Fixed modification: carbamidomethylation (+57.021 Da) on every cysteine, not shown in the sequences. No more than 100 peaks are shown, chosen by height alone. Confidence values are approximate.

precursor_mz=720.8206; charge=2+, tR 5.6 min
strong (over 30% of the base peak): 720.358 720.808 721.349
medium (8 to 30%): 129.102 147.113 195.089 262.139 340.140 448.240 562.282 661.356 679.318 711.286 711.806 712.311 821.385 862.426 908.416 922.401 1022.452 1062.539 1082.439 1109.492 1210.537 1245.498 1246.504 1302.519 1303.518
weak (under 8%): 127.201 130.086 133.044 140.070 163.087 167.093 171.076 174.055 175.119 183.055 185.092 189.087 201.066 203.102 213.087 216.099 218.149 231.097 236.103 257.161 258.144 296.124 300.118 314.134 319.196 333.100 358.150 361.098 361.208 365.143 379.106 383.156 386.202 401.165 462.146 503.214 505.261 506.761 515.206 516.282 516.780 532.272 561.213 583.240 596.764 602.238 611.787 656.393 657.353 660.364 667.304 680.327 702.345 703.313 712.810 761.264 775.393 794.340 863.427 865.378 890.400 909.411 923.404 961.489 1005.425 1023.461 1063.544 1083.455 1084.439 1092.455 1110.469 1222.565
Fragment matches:
- y1-H2O, 129.102
- y1-NH3, 130.086
- imm(C(cam)), 133.044
- y1, 147.113
- a2, 203.102
- b2-H2O, 213.087
- b2, 231.097
- y2, 262.139
- b3-H2O, 314.134
- y3, 361.208
- b4-H2O, 401.165
- y4, 448.240
- y9-NH3++, 503.214
- b5-H2O, 515.206
- y5, 562.282
- y11-H2O++, 596.764
- b6-H2O, 602.238
- y6, 661.356
- precursor-H2O++, 711.806
- precursor-NH3++, 712.311
- precursor-NH3++ iso1, 712.810
- y7, 821.385
- y8-H2O, 890.400
- y8, 908.416
- y9-NH3, 1005.425
- y9, 1022.452
- y9 iso1, 1023.461
- y10-NH3, 1092.455
- y10, 1109.492
- y11, 1210.537
Ranked matches:
1) ETTSNSCVNSVDK, probability 0.99
PTMs: only the fixed ones
Share of listed intensity explained: 30%
Cleavages seen: 11 of 12
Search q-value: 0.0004
Measured neutral mass: 1439.627 Da

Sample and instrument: The enzyme used for digestion was trypsin. Fragment ions were generated by HCD.